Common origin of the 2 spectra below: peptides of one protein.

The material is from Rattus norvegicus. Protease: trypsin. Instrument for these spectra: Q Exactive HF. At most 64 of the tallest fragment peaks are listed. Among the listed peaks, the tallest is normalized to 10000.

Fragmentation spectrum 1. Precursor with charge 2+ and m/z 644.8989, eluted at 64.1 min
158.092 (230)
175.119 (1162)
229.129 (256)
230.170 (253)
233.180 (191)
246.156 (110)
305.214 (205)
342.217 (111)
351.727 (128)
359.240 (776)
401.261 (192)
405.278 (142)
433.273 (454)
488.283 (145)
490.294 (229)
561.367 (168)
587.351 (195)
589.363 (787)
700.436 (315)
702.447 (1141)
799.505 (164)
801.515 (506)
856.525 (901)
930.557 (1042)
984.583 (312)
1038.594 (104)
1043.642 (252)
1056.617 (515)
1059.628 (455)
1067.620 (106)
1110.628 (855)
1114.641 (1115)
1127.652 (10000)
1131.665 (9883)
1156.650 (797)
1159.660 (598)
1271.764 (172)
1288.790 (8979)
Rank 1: [+304.2071]-QGVLVELAR (prob. 99%)
Fragment ions: 175.12 [y1], 246.16 [y2], 359.24 [y3], 488.28 [y4], 587.35 [y5], 700.44 [y6], 799.51 [y7], 856.53 [y8], 433.27 [b1], 490.29 [b2], 589.36 [b3], 702.45 [b4], 801.52 [b5], 930.56 [b6], 1043.64 [b7], 158.09 [y1-NH3], 229.13 [y2-NH3], 342.22 [y3-NH3], 405.28 [a1], 561.37 [a3], 1288.79 [p], 305.21 [whole tag]

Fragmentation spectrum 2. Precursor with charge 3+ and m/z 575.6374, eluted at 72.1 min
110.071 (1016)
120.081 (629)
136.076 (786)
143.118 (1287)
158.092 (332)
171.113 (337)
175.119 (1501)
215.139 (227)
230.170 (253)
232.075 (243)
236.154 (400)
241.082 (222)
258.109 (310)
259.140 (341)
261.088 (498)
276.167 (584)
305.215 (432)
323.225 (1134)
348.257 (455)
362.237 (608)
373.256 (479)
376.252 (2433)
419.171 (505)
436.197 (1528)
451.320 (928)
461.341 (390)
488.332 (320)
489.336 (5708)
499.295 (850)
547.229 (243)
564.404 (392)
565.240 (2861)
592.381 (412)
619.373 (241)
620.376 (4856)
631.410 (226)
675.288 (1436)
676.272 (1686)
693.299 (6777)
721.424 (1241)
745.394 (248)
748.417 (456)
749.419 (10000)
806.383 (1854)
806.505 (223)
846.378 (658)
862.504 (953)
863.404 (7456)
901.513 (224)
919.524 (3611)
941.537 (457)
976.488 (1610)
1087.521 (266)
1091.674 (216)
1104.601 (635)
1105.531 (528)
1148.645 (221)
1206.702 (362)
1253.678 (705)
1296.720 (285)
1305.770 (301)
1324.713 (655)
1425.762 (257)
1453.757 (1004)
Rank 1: [+304.2071]-ALMELGIQEC[+57.0215]TR (prob. 99%)
Fragment ions: 175.12 [y1], 276.17 [y2], 436.20 [y3], 565.24 [y4], 693.30 [y5], 806.38 [y6], 863.40 [y7], 976.49 [y8], 1105.53 [y9], 376.25 [b1], 489.34 [b2], 620.38 [b3], 749.42 [b4], 862.50 [b5], 919.52 [b6], 158.09 [y1-NH3], 259.14 [y2-NH3], 419.17 [y3-NH3], 547.23 [y4-H2O], 675.29 [y5-H2O], 676.27 [y5-NH3], 846.38 [y7-NH3], 1087.52 [y9-H2O], 901.51 [b6-H2O], 348.26 [a1], 461.34 [a2], 592.38 [a3], 721.42 [a4], 143.12 [int. LG-CO], 171.11 [int. LG], 258.11 [int. QE], 261.09 [int. ME], 305.22 [whole tag]

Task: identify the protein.
Neurochondrin (Ncdn, O35095).

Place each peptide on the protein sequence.
ALMELGIQECTR (339-350), QGVLVELAR (688-696).

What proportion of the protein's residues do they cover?
Coverage by residue: 21 of 729 (3%).